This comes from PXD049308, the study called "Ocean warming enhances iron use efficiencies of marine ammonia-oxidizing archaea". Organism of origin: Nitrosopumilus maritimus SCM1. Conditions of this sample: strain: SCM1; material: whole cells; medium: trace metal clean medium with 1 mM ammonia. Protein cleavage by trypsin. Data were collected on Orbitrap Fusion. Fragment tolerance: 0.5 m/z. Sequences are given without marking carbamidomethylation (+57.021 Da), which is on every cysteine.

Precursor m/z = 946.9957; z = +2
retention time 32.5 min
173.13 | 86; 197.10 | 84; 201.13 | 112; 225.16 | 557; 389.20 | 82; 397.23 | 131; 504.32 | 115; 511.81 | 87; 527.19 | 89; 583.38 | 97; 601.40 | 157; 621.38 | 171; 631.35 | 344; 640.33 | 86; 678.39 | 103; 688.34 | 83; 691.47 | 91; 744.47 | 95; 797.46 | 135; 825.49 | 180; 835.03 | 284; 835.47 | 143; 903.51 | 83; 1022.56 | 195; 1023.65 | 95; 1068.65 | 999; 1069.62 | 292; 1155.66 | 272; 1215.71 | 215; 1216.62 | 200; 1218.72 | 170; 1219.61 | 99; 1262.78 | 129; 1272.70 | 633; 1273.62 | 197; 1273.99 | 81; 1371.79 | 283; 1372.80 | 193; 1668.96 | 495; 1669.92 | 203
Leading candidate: SHPSIVGFPQVLPACAGR 90%
PTMs: only the fixed ones
Molecular formula: C84H133N25O23S
Mass error: +2.2 ppm
Cleavages seen: 8 of 17
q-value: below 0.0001
Taxon: Nitrosopumilus maritimus
Residues the ladder does not order: P3-I5, P9-V11, P13-R18
Labelled peaks:
y10: 1068.65
y12: 1272.70
b2: 225.16
y16: 1668.96
y6: 631.35
y10 M+1: 1069.62
y16 2+: 835.03
y13: 1371.79
y11: 1215.71
y16 M+1: 1669.92
y11 M+1: 1216.62
y12 M+1: 1273.62
a10: 1022.56
y13 M+1: 1372.80
b8: 825.49
b6: 621.38
a8: 797.46
b12: 1262.78
b5-H2O: 504.32
b7: 678.39
y7: 744.47
a2: 197.10
y17 2+: 903.51